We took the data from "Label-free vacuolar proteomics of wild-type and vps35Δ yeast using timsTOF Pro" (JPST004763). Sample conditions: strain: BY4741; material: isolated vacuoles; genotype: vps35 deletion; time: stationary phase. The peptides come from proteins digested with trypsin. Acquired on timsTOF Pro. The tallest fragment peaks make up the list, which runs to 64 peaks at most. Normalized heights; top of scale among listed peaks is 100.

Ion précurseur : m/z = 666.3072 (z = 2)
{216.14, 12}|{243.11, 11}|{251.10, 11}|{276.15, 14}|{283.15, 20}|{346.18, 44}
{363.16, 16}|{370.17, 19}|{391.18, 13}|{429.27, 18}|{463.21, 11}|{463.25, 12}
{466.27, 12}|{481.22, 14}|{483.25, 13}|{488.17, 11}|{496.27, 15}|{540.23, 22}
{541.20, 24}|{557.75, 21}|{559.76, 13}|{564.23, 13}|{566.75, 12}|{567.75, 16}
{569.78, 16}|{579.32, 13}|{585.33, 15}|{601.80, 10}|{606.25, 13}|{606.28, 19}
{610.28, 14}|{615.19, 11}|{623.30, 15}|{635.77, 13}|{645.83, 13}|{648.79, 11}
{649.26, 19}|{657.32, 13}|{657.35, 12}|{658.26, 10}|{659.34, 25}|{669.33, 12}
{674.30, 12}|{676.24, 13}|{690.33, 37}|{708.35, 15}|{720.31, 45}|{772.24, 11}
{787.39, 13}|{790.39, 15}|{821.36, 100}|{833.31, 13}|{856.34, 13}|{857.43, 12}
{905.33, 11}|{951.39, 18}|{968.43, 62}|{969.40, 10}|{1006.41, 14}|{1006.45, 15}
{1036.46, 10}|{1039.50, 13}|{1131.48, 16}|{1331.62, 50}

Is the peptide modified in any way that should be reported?
The answer is no.

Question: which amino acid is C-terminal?
Lysine (K).

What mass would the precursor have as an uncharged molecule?
By the relation M = (m/z − 1.00728) × 2, M is 1330.600 Da.

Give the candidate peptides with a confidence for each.
LSYFTNTNDEK [very strong]

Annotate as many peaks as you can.
y2 276.15; b3-H2O 346.18; y3 391.18; y9-NH3++ 557.75; y5 606.28; b6-H2O 708.35; y6 720.31; y7 821.36; y8-NH3 951.39; y8 968.43; y9 1131.48

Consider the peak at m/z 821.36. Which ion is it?
m/z 821.36 is labelled y7, which refers to the last 7 residues (TNTNDEK), charge 1+.